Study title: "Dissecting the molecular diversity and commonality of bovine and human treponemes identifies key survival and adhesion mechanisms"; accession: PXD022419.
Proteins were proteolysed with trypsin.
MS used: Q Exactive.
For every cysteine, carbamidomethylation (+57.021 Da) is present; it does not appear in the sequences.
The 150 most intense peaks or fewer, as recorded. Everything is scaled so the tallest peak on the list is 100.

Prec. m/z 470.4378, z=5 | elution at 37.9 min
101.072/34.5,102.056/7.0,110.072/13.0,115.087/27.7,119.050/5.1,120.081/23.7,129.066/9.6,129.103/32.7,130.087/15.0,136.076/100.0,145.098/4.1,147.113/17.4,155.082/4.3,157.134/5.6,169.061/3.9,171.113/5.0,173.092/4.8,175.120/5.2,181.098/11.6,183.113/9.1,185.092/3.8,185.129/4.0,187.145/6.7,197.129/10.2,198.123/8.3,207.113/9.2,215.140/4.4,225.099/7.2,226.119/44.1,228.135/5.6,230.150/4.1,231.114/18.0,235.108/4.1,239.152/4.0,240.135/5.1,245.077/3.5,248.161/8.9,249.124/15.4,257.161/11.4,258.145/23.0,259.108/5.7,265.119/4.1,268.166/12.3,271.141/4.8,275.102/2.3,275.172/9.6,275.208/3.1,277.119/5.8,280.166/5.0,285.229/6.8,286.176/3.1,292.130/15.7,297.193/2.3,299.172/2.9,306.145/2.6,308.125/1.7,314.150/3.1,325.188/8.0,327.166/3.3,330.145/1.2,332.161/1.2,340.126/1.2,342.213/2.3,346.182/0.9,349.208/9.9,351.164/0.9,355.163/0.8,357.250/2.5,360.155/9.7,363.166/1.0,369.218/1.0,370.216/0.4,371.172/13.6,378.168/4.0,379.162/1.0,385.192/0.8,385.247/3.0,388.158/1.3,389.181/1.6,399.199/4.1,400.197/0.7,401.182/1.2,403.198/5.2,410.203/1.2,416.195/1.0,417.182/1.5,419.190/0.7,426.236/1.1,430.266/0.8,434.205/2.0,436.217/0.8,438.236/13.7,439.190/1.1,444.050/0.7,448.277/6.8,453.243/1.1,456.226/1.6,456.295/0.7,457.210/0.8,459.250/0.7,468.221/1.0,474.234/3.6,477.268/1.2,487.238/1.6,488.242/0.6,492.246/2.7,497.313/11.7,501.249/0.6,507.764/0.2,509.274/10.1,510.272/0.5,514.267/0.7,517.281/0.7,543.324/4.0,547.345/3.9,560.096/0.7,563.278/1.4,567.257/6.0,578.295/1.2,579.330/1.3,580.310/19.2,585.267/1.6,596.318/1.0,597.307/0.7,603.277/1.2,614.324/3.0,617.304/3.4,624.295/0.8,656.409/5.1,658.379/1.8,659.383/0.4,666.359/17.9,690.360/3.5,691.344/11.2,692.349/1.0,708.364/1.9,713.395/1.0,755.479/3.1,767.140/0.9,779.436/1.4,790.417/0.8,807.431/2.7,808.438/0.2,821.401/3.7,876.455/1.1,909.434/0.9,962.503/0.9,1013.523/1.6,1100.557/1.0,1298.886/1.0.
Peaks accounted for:
  147.11 y1 +K
  275.21 y2 +K
  477.27 y4 +SD
  614.32 y5 +H
  713.40 y6 +V
  876.46 y7 +Y
  1013.52 y8 +H
  1100.56 y9 +S
  215.14 b2 +LT
  286.18 b3 +A
  385.25 b4 +V
  129.10 y1-H2O
  130.09 y1-NH3
  459.25 y4-H2O
  596.32 y5-H2O
  597.31 y5-NH3
  909.43 y16-H2O(2+)
  197.13 b2-H2O
  268.17 b3-H2O
  187.15 a2
  357.25 a4
  299.17 int AVQ
  340.13 int HSD
  400.20 int HYV
  468.22 int HSDK
  501.25 int YISH
  101.07 imm(Q)
  102.06 imm(E)
  110.07 imm(H)
  136.08 imm(Y)
Call: LTAVQAGSDEYISHYVHSDKK
Confidence in the match: highly likely, 90%
Could also be: -
PTMs: none
Molecular formula: C103H158N28O35
Precursor error: +3.5 ppm
Matched intensity: 32%
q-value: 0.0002
Protein match: Elongation factor Ts (tsf, A0AA87TEG1)
Neutral mass: 2347.153 Da
Order not fixed by the main ion series: L1-T2, Q5-I12, S18-D19